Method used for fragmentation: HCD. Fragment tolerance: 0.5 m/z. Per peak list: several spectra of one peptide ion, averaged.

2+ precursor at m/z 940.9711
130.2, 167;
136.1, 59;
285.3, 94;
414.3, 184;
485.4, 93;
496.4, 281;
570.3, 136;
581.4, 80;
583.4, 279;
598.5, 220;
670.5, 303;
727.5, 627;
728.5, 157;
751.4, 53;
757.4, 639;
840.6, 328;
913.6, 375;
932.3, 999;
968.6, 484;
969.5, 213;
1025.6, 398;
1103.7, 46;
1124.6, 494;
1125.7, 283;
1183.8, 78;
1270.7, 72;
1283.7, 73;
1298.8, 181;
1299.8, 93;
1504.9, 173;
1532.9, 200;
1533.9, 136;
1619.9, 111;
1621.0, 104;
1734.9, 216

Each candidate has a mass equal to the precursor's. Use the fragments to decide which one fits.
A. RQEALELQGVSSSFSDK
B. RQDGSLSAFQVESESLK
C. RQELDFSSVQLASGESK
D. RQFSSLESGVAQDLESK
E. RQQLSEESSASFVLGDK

A

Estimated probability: 99%
Assignments: 130.2 [y1-NH3] | 285.3 [b2] | 414.3 [b3] | 485.4 [b4] | 496.4 [y4] | 570.3 [a5] | 581.4 [b5-NH3] | 583.4 [y5] | 598.5 [b5] | 670.5 [y6] | 727.5 [b6] | 728.5 [b6 isotope] | 757.4 [y7] | 840.6 [b7] | 913.6 [y9] | 932.3 [prec-H2O 2+] | 968.6 [b8] | 969.5 [b8 isotope] | 1025.6 [b9] | 1124.6 [b10] | 1125.7 [b10 isotope] | 1183.8 [a11] | 1270.7 [a12] | 1283.7 [y12] | 1298.8 [b12] | 1299.8 [b12 isotope] | 1504.9 [a14] | 1532.9 [b14] | 1533.9 [b14 isotope] | 1619.9 [b15] | 1621.0 [b15 isotope] | 1734.9 [b16]